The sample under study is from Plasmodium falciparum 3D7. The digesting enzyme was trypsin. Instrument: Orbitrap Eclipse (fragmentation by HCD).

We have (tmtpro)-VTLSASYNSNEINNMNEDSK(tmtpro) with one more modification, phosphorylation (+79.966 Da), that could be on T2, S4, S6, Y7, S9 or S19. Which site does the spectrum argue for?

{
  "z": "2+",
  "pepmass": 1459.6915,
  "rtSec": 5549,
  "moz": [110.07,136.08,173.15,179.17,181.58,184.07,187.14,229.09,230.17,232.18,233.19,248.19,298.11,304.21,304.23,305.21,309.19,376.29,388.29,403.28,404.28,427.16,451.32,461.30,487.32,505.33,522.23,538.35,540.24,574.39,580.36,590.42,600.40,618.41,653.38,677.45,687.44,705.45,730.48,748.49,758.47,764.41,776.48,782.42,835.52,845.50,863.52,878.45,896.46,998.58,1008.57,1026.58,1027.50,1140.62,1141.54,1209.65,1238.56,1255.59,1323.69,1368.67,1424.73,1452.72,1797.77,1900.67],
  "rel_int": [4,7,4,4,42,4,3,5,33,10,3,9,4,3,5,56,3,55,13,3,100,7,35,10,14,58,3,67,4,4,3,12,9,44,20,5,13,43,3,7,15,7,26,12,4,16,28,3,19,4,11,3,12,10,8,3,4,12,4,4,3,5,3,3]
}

b7 at 1026.58 and b8 at 1140.62 can be matched with the modification on S9, but not with it on Y7. A fit to b6 at 863.52, b7 at 1026.58 and b8 at 1140.62 is obtained with S9 and not with S6. b4 at 705.45, b5 at 776.48 and b6 at 863.52 will fit S9 but will not fit S4. site: S9 | peptide: (tmtpro)-VTLSASYNS(ph)NEINNMNEDSK(tmtpro).

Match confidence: almost certain, 99%
Peak labels: 404.28 b1; 538.35 y2; 505.33 b2; 305.21 whole tag; 376.29 a1; 618.41 b3; 705.45 b4; 451.32 y1; 863.52 b6; 776.48 b5; 653.38 y3; 896.46 y5; 845.50 b6-H2O; 758.47 b5-H2O; 487.32 b2-H2O; 687.44 b4-H2O; 590.42 a3; 782.42 y4; 1255.59 y8; 1027.50 y6; 1008.57 b7-H2O; 1140.62 b8; 600.40 b3-H2O; 1141.54 y7; 764.41 y4-H2O; 748.49 a5; 136.08 immonium Y; 1452.72 b11-H3PO4; 677.45 a4; 229.09 int. NN; 998.58 a7; 835.52 a6; 1368.67 y9; 1238.56 y8-NH3; 1323.69 b10-H3PO4; 878.45 y5-H2O; 1026.58 b7; 1209.65 b9-H3PO4